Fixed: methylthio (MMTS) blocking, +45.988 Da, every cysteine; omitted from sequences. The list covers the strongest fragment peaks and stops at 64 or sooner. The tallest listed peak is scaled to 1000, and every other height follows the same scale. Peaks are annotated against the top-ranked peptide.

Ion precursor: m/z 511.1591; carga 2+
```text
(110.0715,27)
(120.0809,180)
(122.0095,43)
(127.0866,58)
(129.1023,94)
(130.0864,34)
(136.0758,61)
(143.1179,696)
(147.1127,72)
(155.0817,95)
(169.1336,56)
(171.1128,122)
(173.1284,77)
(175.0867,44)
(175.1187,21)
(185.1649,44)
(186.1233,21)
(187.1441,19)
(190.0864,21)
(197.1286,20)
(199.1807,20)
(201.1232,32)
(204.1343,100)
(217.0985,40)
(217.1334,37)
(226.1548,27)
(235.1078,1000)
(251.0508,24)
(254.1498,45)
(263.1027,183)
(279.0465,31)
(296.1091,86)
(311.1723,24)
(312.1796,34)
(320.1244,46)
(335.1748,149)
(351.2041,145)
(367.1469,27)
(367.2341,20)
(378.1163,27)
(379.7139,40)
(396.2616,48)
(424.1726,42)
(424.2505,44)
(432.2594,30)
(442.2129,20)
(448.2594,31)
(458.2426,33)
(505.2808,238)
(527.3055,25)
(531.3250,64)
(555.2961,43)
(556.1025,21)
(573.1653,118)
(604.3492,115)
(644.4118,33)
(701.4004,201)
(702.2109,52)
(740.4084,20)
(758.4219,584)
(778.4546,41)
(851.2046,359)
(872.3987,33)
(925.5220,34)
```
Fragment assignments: y1-H2O at 129.1023 | y1-NH3 at 130.0864 | a2 at 143.1179 | y1 at 147.1127 | b2 at 171.1128 | y2 at 296.1091 | y3 at 367.1469 | y4 at 424.1726 | y5 at 573.1653 | y6 at 702.2109 | y7 at 851.2046
Likeliest peptide: GICECGACK
Confidence: 0.99
Modified residues: only the fixed ones | Precursor error: +0.7 ppm | Bonds covered: 7 of 8 | Protein match: Integrin beta-1 (Itgb1, P49134) | Position in protein: 612-620 | Taxon: Rattus norvegicus
Another precursor seems to contribute: DFGPVGIMGK, charge 2, m/z 510.76; its peaks: y2 at 204.1343 | b2 at 263.1027 | b3 at 320.1244 | y3 at 335.1748 | y4 at 448.2594 | y5 at 505.2808 | y6 at 604.3492 | y7 at 701.4004 | y8 at 758.4219

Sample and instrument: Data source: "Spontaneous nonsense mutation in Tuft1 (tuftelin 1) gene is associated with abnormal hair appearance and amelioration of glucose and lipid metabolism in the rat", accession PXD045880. Sample species: Rattus norvegicus. Experimental condition: strain: BXH6 recombinant inbred; material: liver; genotype: Tuft1 nonsense mutant. Protein cleavage by trypsin. Instrument: Orbitrap Exploris 480 (fragmentation by HCD).